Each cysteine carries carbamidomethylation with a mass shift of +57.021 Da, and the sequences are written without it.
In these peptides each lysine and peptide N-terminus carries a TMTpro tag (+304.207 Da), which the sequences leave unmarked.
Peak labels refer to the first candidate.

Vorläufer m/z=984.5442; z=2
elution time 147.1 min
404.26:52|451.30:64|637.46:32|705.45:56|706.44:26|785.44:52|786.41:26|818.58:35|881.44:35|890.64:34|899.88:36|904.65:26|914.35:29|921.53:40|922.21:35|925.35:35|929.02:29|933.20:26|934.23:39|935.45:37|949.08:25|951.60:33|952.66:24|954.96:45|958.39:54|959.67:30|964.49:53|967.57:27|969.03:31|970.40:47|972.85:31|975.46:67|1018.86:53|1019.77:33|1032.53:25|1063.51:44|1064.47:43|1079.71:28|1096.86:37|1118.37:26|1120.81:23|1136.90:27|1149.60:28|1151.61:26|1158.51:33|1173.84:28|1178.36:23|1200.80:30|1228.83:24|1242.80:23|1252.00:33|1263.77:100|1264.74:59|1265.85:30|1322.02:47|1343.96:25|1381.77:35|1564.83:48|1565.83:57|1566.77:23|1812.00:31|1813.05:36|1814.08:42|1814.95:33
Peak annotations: 951.60 y8+; 1079.71 y9+ +Q; 1263.77 y11+ +LA; 1564.83 y13+ +WD; 404.26 b1+ +V; 705.45 b3+ +WD; 818.58 b4+ +L; 1343.96 b9+; 975.46 parent-H2O++; 952.66 y8+ isotope; 1264.74 y11+ isotope; 1565.83 y13+ isotope
Putative IDs:
- VWDLAQQVVLSSYR [probable, 90%]
Modifications: only the fixed ones; Chemical formula: C84[13C]7H143N21[15N]2O25; Error: -3.2 ppm; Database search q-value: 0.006; Protein's organism: Homo sapiens; Stretches of unproven order: W2-D3, Q7-V9, L10-R14

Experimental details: Material from Homo sapiens was analysed. Protein digestion was performed with trypsin. Data were collected with CID fragmentation on Orbitrap Fusion. Low-resolution MS/MS; allow 0.5 m/z on fragment masses.